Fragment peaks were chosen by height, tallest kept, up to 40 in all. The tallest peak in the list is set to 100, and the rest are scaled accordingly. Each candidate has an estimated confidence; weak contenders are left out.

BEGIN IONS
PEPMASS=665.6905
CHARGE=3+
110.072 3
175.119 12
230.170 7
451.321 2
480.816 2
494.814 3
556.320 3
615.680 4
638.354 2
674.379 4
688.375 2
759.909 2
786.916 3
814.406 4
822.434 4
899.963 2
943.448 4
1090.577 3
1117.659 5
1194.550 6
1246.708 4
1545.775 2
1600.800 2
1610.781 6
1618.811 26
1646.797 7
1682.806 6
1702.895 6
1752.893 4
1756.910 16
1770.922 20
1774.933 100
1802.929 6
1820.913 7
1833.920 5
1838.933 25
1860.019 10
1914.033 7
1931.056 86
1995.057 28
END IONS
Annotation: 175.119 y1 | 494.814 b3^2 | 1117.659 b4 | 1246.708 b5 | 688.375 b6^2 | 556.320 y5-CH4SO | 814.406 y7-CH4SO | 943.448 y8-CH4SO | 1194.550 y10-CH4SO | 1618.811 b8-H2O | 1802.929 b10-H2O | 1995.057 p | 110.072 immonium H
Top hit: (tmtpro)-K(tmtpro)NHEEEM(ox)NALR, 99%
Modified residues: a TMTpro tag on the N-terminus, a TMTpro tag on K1 and oxidation on M7
Chemical formula: C71[13C]14H141N21[15N]4O27S
Calculated mass: 1994.0501 Da
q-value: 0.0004
Residues whose order the peaks leave open: K1-H3, M7-L10

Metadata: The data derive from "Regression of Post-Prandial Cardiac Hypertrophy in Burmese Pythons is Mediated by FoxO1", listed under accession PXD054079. Source organism: Python bivittatus. The sample: material: heart ventricle tissue; mixed: pooled feeding timepoints (TMT multiplex). The protease used was trypsin. Tandem mass spectra were obtained on Q Exactive HF-X. The peak lists were processed by MaxQuant, which moves fragments of known charge to their 1+ m/z.